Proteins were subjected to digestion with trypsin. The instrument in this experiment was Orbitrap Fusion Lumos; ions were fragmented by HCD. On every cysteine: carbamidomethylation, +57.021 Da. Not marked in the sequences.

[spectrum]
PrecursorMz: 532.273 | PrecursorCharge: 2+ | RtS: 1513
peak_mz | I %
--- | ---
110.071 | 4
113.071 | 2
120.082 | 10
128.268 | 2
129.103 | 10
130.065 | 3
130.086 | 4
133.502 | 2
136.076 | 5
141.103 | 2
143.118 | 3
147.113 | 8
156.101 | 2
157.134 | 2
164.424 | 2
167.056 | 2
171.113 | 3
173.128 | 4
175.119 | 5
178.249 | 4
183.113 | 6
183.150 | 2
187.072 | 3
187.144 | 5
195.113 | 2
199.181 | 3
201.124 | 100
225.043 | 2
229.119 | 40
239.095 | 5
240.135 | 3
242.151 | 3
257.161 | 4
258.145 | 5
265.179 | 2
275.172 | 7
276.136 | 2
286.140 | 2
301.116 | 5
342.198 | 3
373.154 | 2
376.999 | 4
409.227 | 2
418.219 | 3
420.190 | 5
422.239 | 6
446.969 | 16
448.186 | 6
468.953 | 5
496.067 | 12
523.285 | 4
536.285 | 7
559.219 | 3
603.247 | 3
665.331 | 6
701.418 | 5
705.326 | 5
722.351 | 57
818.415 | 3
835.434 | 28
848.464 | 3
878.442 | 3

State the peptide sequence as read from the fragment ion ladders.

Precursor at m/z 532.273 and 2+, hence neutral mass 1062.531 Da.

y ladder, starting at 19.018 for water plus a proton, read from the C-terminus:
y1 147.113: +128.095 = K
y2 275.172: +128.059 = Q
y3 422.239: +147.067 = F
y4 536.285: +114.046 = N
y5 665.331: +129.046 = E
y6 722.351: +57.020 = G
y7 835.434: +113.083 = L/I
Intact peptide (MH+) less the final y ion: 228.10 = a gap that fits D + L/I, or E + V, or M + P, or N + N (order open)

b ladder from the N-terminus, baseline proton = 1.007:
b2 229.119: +228.112 = a gap that fits D + L/I, or E + V, or M + P (order open)
b3 342.198: +113.079 = L/I

Result: (228.112 Da)LGENFQK, incomplete where a mass is shown. Each L may be isoleucine.

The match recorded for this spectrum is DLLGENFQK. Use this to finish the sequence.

- DL: calculated 228.111, observed 228.112
Calculated mass 1062.535 Da; observed 1062.531 Da.

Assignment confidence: 99%
Peaks accounted for: 147.113 y1 +K, 275.172 y2 +Q, 422.239 y3 +F, 536.285 y4 +N, 665.331 y5 +E, 722.351 y6 +G, 835.434 y7 +L, 418.219 y7++, 229.119 b2 +DL, 342.198 b3 +L, 129.103 y1-H2O, 130.086 y1-NH3, 257.161 y2-H2O, 258.145 y2-NH3, 705.326 y6-NH3, 818.415 y7-NH3, 201.124 a2, 143.118 internal LG-CO, 171.113 internal LG, 187.072 internal GE, 276.136 internal FQ, 301.116 internal GEN, 448.186 internal GENF, 120.082 F immonium